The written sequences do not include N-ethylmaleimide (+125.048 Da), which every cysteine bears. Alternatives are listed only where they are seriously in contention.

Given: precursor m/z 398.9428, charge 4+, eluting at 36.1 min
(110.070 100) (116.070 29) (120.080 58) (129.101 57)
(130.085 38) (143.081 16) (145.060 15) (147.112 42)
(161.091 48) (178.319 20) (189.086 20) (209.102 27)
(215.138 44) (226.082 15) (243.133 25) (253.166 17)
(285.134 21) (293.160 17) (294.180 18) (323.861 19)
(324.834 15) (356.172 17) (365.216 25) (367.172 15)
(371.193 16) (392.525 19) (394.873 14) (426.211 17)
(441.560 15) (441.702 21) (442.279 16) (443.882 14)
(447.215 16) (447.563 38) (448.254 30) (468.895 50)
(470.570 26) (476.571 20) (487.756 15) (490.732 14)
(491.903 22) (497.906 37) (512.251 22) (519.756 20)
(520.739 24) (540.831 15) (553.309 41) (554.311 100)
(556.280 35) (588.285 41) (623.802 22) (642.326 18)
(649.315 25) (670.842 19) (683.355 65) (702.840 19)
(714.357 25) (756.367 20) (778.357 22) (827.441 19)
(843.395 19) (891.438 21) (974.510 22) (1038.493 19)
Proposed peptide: TSGTAHFLEHM[Oxidation]AFK
Match confidence: 0.99
Other contenders: none in contention
PTMs: oxidation on M11; Chemical formula: C71H105N19O21S; Theoretical neutral mass: 1591.7453 Da; Precursor error: -2.0 ppm; Backbone bonds with an ion: 12 of 13; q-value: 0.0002; Stretches of unproven order: G3-T4
Peak labels:
- 110.070: H immonium
- 120.080: F immonium
- 129.101: y1-H2O+
- 130.085: y1-NH3+
- 147.112: y1+
- 161.091: a2+
- 189.086: b2+
- 294.180: y2+
- 356.172: internal AHF
- 365.216: y3+
- 367.172: internal GTAH
- 392.525: y9+++
- 448.254: y4-CH4SO+
- 468.895: y12+++
- 487.756: y8-CH4SO++
- 497.906: y13+++
- 512.251: y4+
- 519.756: y8++
- 588.285: y9++
- 623.802: y10++
- 649.315: y5+
- 670.842: y12-CH4SO++
- 702.840: y12++
- 714.357: y6-CH4SO+
- 778.357: y6+
- 827.441: y7-CH4SO+
- 891.438: y7+
- 974.510: y8-CH4SO+
- 1038.493: y8+

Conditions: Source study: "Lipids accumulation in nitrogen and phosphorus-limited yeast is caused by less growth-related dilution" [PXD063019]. Organisms in this study: Yarrowia lipolytica and Rhodotorula toruloides. Sample conditions: strain: IFO0880; material: cells; method: label-free data-dependent acquisition, Orbitrap Fusion Lumos. Enzyme used for proteolysis: trypsin. Fragmented by HCD.